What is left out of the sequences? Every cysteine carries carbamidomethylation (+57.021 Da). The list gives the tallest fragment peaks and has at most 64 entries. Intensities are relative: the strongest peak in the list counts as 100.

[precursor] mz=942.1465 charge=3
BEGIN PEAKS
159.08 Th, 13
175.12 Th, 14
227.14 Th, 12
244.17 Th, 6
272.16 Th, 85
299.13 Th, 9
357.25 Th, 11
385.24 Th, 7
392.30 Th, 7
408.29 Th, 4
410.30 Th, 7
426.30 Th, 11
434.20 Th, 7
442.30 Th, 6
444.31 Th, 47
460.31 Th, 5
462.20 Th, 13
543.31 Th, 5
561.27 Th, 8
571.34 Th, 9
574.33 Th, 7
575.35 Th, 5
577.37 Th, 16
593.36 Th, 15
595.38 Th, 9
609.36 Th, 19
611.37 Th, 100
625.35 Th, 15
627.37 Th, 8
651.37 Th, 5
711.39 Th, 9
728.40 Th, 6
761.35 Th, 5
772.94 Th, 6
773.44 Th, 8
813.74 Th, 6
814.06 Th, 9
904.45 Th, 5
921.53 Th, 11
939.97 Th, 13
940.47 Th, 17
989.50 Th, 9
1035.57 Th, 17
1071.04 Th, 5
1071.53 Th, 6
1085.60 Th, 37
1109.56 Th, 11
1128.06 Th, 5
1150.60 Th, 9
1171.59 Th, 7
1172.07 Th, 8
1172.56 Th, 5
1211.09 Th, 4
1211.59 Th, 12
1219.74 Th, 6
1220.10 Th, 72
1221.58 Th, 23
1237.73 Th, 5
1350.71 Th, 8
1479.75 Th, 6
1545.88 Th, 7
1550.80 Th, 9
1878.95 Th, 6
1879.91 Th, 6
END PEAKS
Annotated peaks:
m/z 175.12: y1 +R
m/z 574.33: y5
m/z 711.39: y6 +H
m/z 921.53: y8 +PL
m/z 1035.57: y9 +N
m/z 1150.60: y10 +D
m/z 1350.71: y12 +SI
m/z 1479.75: y13 +E
m/z 1550.80: y14 +A
m/z 904.45: y16(2+) +EQ
m/z 1878.95: y17 +A
m/z 939.97: y17(2+)
m/z 989.50: y18(2+) +V
m/z 1071.04: y19(2+) +Y
m/z 1128.06: y20(2+) +N
m/z 1171.59: y21(2+) +S
m/z 1220.10: y22(2+) +P
m/z 159.08: b2 +TG
m/z 272.16: b3 +L
m/z 385.24: b4 +I
m/z 1211.09: y22-H2O(2+)
m/z 1211.59: y22-NH3(2+)
m/z 244.17: a3
m/z 357.25: a4
m/z 299.13: internal PSN
m/z 462.20: internal PSNY
m/z 561.27: internal PSNYV
m/z 940.47: y17(2+) M+1
Match: TGLIPSNYVAEQAESIDNPLHEAAKR as its M+1 isotope [90%]
PTMs: none; Monoisotopic mass: 2822.4199 Da; Bonds covered: 18 of 25; Precursor neutral mass: 2823.418 Da (M+1 peak); Residues whose order the peaks leave open: T1-G2, E11-Q12, S15-I16, P19-L20, E22-K25

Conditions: Source organism: Homo sapiens. Conditions of this sample: material: liver tissue; method: LC-MS/MS, Q Exactive HF. The proteins underwent trypsin digestion. Acquired with HCD fragmentation.